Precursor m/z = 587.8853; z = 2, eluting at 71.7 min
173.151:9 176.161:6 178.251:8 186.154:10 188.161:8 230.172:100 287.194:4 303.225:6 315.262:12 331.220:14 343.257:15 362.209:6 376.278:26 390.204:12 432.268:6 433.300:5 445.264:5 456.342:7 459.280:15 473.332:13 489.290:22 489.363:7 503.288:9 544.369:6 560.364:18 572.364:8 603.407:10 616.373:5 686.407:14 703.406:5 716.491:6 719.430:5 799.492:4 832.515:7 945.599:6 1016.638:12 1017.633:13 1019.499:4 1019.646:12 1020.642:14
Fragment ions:
376.278,y1 +K(tmt)
433.300,y2 +G
719.430,y5 +ANT
832.515,y6 +L
343.257,b1 +(tmt)-I
456.342,b2 +L
799.492,b6
315.262,a1
230.172,tag ion
Proposed sequence: (tmt)-ILANTGK(tmt) - 95%
PTMs: a TMT 6/10/11-plex tag on the N-terminus and a TMT 6/10/11-plex tag on K7
Molecular formula: C47[13C]8H97N11[15N]2O14
Calculated monoisotopic mass: 1173.7487 Da
Precursor error: +6.2 ppm
Matched intensity: 38%
Taxon: Desulfitobacterium hafniense
Order not shown by the fragments: A3-T5

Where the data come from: Organism: Desulfitobacterium hafniense DCB-2. Experimental condition: strain: DCB-2; material: cells; extract: OFF-Gel peptide fraction; fraction: 12. The digestion used trypsin. Spectra were recorded on Orbitrap Fusion Lumos using HCD fragmentation.